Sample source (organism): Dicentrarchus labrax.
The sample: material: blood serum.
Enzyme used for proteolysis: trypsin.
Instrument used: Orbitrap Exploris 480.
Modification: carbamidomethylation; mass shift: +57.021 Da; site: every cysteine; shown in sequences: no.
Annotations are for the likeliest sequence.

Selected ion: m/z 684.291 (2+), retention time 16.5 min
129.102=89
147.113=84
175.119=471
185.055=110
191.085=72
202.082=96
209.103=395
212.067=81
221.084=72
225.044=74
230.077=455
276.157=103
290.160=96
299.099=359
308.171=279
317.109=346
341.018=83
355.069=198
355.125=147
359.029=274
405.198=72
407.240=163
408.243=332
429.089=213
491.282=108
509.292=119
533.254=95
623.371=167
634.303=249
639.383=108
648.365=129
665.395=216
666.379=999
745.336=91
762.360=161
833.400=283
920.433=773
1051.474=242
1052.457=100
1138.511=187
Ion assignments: 129.102 is y1-H2O; 147.113 is y1; 202.082 is a2; 212.067 is b2-H2O; 230.077 is b2; 276.157 is y2; 299.099 is b3-H2O; 317.109 is b3; 405.198 is y3; 533.254 is y4; 634.303 is y5; 745.336 is y6-NH3; 762.360 is y6; 833.400 is y7; 920.433 is y8; 1051.474 is y9; 1138.511 is y10
Assignment: DNSMSAQTQEEK
Confidence in the match: 0.99
Formula: C52H86N16O25S; Calculated mass: 1366.5671 Da; Protein match: EGF-like domain-containing protein (LOC127374539, A0A8C4H5Z3); Protein's organism: Dicentrarchus labrax; Precursor neutral mass: 1366.567 Da; Residues whose order the peaks leave open: D1-N2